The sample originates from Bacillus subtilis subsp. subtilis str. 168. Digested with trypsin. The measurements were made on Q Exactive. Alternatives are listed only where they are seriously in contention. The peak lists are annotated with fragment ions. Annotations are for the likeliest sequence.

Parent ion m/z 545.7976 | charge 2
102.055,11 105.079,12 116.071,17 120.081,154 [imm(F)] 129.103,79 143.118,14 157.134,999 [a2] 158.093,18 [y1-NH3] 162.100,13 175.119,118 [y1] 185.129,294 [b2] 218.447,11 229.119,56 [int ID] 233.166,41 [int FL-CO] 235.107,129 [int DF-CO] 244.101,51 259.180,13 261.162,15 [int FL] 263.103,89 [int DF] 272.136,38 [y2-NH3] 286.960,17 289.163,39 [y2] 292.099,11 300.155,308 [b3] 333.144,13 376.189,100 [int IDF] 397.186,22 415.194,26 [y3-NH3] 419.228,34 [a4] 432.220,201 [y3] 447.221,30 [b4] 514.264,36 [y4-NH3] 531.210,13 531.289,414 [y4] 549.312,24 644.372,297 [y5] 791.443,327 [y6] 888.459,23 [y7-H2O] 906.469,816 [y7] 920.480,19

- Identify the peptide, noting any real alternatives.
    AIDFLVE(me)NR [90%]

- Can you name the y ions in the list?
  y1, y2, y3, y4, y5, y6 and y7.